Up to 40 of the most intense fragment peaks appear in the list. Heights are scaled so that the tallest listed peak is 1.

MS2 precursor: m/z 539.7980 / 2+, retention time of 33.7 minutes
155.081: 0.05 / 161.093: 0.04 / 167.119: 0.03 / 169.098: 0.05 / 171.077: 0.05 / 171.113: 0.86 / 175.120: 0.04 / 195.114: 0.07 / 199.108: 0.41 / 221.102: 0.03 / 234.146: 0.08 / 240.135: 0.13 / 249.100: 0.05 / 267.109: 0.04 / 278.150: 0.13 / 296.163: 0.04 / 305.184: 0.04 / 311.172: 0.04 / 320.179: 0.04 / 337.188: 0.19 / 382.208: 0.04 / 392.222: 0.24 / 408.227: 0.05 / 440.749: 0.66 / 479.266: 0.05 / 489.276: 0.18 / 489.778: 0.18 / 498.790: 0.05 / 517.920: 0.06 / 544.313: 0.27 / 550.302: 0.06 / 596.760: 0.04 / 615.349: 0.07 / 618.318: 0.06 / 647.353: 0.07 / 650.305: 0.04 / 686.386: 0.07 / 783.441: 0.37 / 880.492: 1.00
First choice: TPPPAAPAAASK
Posterior probability: 99%
Monoisotopic mass: 1077.5819 Da
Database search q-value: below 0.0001
Species: Ruegeria pomeroyi
Residues the ladder does not order: P7-A9, S11-K12
Interpreted peaks: 167.119 (internal-PP-CO), 169.098 (internal-PA), 171.113 (a2+), 195.114 (internal-PP), 199.108 (b2+), 234.146 (y2+), 240.135 (internal-PAA), 278.150 (b3-H2O+), 296.163 (b3+), 305.184 (y3+), 311.172 (internal-AAPA), 337.188 (internal-PPAA), 392.222 (y9++), 408.227 (internal-PAAPA), 440.749 (y10++), 479.266 (internal-PAAPAA), 489.276 (y11++), 489.778 (y11++ M+1), 544.313 (y6+), 615.349 (y7+), 686.386 (y8+), 783.441 (y9+), 880.492 (y10+)

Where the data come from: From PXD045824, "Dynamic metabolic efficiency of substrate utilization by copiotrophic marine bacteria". The study covers Alteromonas macleodii and Ruegeria pomeroyi DSS-3. Sample details: strain: DSS-3; material: cells; medium: acetate. The peptides come from proteins digested with trypsin. Instrument for these spectra: Orbitrap Fusion.